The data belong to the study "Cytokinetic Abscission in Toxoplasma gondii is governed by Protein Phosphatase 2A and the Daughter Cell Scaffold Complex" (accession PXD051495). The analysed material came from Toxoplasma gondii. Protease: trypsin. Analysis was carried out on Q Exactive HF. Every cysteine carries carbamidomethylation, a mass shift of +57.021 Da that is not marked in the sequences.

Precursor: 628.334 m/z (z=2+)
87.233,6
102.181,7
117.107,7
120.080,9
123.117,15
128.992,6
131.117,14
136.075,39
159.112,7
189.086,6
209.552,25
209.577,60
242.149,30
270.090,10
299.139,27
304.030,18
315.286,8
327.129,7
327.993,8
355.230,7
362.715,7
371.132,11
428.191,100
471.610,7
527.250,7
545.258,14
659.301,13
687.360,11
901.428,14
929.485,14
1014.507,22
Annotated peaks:
| m/z | ion |
|---|---|
| 545.258 | y5 |
| 659.301 | y6 |
| 901.428 | y8 |
| 1014.507 | y9 |
| 242.149 | b2 |
| 355.230 | b3 |
| 527.250 | y5-H2O |
Leading candidate: IQLLENPDDAK, 0.90
Mods: none; Molecular formula: C54H90N14O20; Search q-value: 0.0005; Taxon: Toxoplasma gondii; Precursor neutral mass: 1254.653 Da; Residues the ladder does not order: I1-Q2, L4-E5, P7-K11